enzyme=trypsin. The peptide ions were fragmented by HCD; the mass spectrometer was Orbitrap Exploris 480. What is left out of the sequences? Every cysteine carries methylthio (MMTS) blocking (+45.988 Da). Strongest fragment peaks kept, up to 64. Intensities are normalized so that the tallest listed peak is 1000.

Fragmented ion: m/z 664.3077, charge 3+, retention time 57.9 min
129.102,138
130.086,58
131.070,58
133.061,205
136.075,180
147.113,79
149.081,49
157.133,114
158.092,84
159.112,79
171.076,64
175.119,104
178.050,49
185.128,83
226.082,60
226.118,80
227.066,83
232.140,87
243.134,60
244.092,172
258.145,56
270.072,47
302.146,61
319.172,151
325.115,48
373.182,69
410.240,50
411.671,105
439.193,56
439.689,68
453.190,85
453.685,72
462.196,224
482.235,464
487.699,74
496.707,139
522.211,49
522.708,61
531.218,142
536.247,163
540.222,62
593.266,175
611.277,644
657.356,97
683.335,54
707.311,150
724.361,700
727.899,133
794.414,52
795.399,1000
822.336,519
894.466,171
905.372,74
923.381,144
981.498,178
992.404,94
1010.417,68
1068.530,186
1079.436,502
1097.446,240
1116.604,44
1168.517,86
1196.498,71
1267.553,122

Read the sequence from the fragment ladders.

The neutral mass calculated from the precursor m/z 664.3077 and charge 3+ is 1989.901 Da.

From a start of water plus a proton (19.018), the y ions read from the C-terminal end:
y1 175.119: +156.101 = R
y2 232.140: +57.021 = G
y3 319.172: +87.032 = S
y4 482.235: +163.063 = Y
y5 611.277: +129.042 = E
y6 724.361: +113.084 = L/I
y7 795.399: +71.038 = A
y8 894.466: +99.067 = V
y9 981.498: +87.032 = S
y10 1068.530: +87.032 = S
Intact peptide (MH+) less the final y ion: 922.38 = an unassigned stretch

b ions in order from the N-terminus, measured from a proton (1.007):
b? 373.182: +372.175 = a gap consistent with W + W
b? 536.247: +163.065 = Y
b? 593.266: +57.019 = G
b? 707.311: +114.045 = N
b? 822.336: +115.025 = D
b? 923.381: +101.045 = T
b? 1010.417: +87.036 = S
b? 1097.446: +87.029 = S
b? 1267.553: +170.107 = a gap (could be A + V, or G + L/I, in either order)

From these steps alone: <372.175>YGNDTSSVALEYSGR. Read L as L or I.

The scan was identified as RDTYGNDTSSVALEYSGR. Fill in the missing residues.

The gap of 372.175 is RDT, calculated 372.176.
Whole peptide: calculated 1989.903 Da, measured 1989.901.

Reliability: 99%
Peak annotations: 136.075 = immonium Y; 157.133 = AL-CO internal; 158.092 = y1-NH3; 175.119 = y1; 185.128 = AL internal; 232.140 = y2; 243.134 = LE internal; 258.145 = SVA internal; 302.146 = y3-NH3; 319.172 = y3; 373.182 = b3; 411.671 = b7 2+; 453.190 = b8-H2O 2+; 453.685 = b8-NH3 2+; 462.196 = b8 2+; 482.235 = y4; 496.707 = b9-H2O 2+; 536.247 = b4; 540.222 = b10-H2O 2+; 593.266 = b5; 611.277 = y5; 707.311 = b6; 724.361 = y6; 795.399 = y7; 822.336 = b7; 894.466 = y8; 905.372 = b8-H2O; 923.381 = b8; 981.498 = y9; 992.404 = b9-H2O; 1010.417 = b9; 1068.530 = y10; 1079.436 = b10-H2O; 1097.446 = b10; 1267.553 = b12